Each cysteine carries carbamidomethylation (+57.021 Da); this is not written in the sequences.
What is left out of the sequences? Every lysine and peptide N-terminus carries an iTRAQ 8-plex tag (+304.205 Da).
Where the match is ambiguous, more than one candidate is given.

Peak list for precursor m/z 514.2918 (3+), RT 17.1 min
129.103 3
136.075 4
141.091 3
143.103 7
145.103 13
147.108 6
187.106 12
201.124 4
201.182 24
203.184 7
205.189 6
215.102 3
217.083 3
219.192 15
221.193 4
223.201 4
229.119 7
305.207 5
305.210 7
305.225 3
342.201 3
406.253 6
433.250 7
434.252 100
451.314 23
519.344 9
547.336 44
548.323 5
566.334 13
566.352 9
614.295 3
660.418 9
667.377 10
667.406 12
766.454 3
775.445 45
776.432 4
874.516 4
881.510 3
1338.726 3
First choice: EIIDVTDK
Match confidence: 0.99
Close rivals: none
Chemical formula: C54[13C]14H117N15[15N]2O22
Precursor error: -28.1 ppm
Matched intensity: 64%
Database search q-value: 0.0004
Precursor neutral mass: 1539.854 Da
Fragment matches: 451.314: y(1), 566.334: y(2), 766.454: y(4), 434.252: b(1), 547.336: b(2), 660.418: b(3), 775.445: b(4), 874.516: b(5), 406.253: a(1), 519.344: a(2), 187.106: DV-CO internal, 201.124: VT internal, 215.102: DV internal, 229.119: ID internal, 342.201: IID internal, 305.210: tag ion

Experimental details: The sample was sourced from Arachis hypogaea. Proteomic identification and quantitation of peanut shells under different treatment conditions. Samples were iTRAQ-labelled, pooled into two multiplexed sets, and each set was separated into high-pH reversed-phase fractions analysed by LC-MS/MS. Experimental condition: run type: fraction series; material: shell; extract: high-pH reversed-phase peptide fraction; itraq channels: mixed treatment conditions. enzyme=trypsin. Data were collected on TripleTOF 5600.